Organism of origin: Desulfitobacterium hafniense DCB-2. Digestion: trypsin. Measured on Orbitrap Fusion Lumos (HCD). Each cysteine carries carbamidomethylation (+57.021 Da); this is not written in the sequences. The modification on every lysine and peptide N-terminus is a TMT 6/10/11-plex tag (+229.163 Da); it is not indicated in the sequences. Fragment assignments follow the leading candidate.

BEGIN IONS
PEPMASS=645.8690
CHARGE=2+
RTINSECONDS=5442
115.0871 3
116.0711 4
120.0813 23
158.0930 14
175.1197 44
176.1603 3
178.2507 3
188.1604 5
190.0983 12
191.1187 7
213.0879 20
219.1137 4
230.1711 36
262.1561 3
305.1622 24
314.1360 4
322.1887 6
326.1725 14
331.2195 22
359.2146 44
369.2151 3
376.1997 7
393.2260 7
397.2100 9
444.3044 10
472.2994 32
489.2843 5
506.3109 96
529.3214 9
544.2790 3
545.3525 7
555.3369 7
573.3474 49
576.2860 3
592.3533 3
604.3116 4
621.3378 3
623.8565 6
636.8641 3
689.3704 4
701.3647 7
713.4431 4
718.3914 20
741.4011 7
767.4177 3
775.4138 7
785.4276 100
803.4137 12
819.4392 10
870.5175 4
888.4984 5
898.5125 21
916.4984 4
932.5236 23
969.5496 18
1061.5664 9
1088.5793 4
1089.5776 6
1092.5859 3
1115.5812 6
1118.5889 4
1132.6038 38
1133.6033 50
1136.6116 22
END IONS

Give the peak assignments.
120.0813: F immonium; 158.0930: y1-NH3; 175.1197: y1; 191.1187: int(AF-CO); 213.0879: int(PD); 219.1137: int(AF); 230.1711: whole tag; 305.1622: y2-NH3; 314.1360: int(TPD); 322.1887: y2; 326.1725: int(PDL); 331.2195: a1; 359.2146: b1; 376.1997: y3-NH3; 393.2260: y3; 397.2100: int(PDLA); 444.3044: a2; 472.2994: b2; 489.2843: y4-NH3; 506.3109: y4; 544.2790: int(PDLAF); 545.3525: a3; 555.3369: b3-H2O; 573.3474: b3; 604.3116: y5-NH3; 621.3378: y5; 636.8641: precursor-H2O(2+); 701.3647: y6-NH3; 718.3914: y6; 767.4177: b5-H2O; 785.4276: b5; 819.4392: y7; 870.5175: a6; 898.5125: b6; 932.5236: y8; 969.5496: b7

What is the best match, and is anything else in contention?
ELTPDLAFR, 99%

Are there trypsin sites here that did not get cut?
No site was missed.

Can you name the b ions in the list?
b1, b2, b3, b5, b6 and b7.

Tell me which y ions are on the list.
y1, y2, y3, y4, y5, y6, y7 and y8.

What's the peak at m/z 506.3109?
m/z 506.3109 = y4; the last 4 residues (LAFR), charge 1+.